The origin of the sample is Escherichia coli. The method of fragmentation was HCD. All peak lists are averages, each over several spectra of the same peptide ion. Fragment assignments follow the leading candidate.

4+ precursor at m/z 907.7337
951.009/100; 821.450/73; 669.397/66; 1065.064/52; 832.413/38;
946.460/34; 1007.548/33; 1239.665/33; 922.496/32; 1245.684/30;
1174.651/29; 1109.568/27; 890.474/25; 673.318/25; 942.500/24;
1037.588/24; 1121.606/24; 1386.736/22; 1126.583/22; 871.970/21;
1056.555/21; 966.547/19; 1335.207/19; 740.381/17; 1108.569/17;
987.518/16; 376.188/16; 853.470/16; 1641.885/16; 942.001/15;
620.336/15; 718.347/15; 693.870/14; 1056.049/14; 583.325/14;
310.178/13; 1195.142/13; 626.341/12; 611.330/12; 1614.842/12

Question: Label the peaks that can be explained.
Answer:
y18++	951.01
y15++	821.45
b6+	669.40
y20++	1065.06
y19++	1007.55
b12+	1239.67
y17++	922.50
y11+	1245.68
y10+	1174.65
y18-NH3++	942.50
y9+	1037.59
y21++	1121.61
b13+	1386.74
b11+	1126.58
y16++	871.97
y20-NH3++	1056.56
y8+	966.55
y6+	740.38
b11-H2O+	1108.57
internal-FID	376.19
y7+	853.47
y15+	1641.89
y18-H2O++	942.00
b12++	620.34
b13++	693.87
y20-H2O++	1056.05
y22++	1195.14
y5+	626.34
b12-H2O++	611.33
b15+	1614.84

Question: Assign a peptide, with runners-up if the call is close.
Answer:
#1 KVAEQIPN(+0.98)GSTLFIDIGTTPEAVAHALLNHSNLR (firm)

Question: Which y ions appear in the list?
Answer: y5, y6, y7, y8, y9, y10, y11, y15, y16, y17, y18, y19, y20, y21 and y22.

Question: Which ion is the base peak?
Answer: The signal at m/z 951.009 corresponds to y18++, namely the last 18 residues (GTTPEAVAHALLNHSNLR), charge 2+.

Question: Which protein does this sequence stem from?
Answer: Glycerol-3-phosphate regulon repressor (glpR, P0ACL0), residues 84 to 117.

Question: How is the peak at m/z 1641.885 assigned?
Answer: The ion at m/z 1641.885 is y15+, corresponding to the last 15 residues (PEAVAHALLNHSNLR), charge 1+.